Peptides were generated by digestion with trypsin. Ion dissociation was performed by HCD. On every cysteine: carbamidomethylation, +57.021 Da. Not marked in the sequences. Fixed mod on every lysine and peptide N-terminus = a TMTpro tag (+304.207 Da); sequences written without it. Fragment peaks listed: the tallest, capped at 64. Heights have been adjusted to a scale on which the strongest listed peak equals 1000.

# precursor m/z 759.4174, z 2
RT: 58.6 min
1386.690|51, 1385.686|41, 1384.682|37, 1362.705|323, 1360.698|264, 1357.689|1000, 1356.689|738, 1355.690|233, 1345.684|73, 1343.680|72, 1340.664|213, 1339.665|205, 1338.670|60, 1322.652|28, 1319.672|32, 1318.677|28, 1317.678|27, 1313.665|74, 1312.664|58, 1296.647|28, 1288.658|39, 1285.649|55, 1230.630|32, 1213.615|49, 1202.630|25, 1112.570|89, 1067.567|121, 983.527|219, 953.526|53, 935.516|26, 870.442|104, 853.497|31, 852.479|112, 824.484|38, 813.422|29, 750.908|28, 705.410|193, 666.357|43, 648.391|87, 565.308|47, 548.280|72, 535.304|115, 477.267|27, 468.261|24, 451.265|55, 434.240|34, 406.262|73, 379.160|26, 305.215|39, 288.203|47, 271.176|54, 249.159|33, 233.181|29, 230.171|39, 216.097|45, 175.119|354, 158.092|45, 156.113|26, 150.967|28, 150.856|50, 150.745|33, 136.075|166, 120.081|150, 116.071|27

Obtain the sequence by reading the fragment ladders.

Precursor neutral mass is 1516.820 Da (m/z 759.4174, charge state 2+).

Series: y; read from: C-terminus; start: water plus a proton (19.018):
y1 175.119: +156.101 = R
y2 288.203: +113.084 = L/I
y3 451.265: +163.062 = Y
y4 565.308: +114.043 = N
y5 666.357: +101.049 = T
y6 813.422: +147.065 = F
y7 870.442: +57.020 = G
y8 983.527: +113.085 = L/I
y9 1112.570: +129.043 = E
From the end of the y ladder to the whole peptide (MH+): 405.26 = T with the terminal +304.21

b series (read from the N-terminus; start 1.007, a proton):
b1 406.262: +405.255 = T with the terminal +304.21
b2 535.304: +129.042 = E
b3 648.391: +113.087 = L/I
b4 705.410: +57.019 = G
b5 852.479: +147.069 = F
b6 953.526: +101.047 = T
b7 1067.567: +114.041 = N
b8 1230.630: +163.063 = Y
Subtracting water and the last b ion from MH+: 269.19 = a gap (could be L/I + R, in either order)

Peptide: TELGFTNYIR | calculated mass: 1516.821 Da. Caveat: nothing in these steps tells L from I.

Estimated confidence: near certain
Labelled peaks: 120.081: imm F, 136.075: imm Y, 158.092: y1-NH3, 175.119: y1, 271.176: y2-NH3, 288.203: y2, 305.215: tag ion, 379.160: int TNY, 406.262: b1, 434.240: y3-NH3, 451.265: y3, 535.304: b2, 548.280: y4-NH3, 565.308: y4, 648.391: b3, 666.357: y5, 705.410: b4, 750.908: parent-NH3++, 813.422: y6, 824.484: a5, 852.479: b5, 870.442: y7, 935.516: b6-H2O, 953.526: b6, 983.527: y8, 1067.567: b7, 1112.570: y9, 1202.630: a8, 1213.615: b8-NH3, 1230.630: b8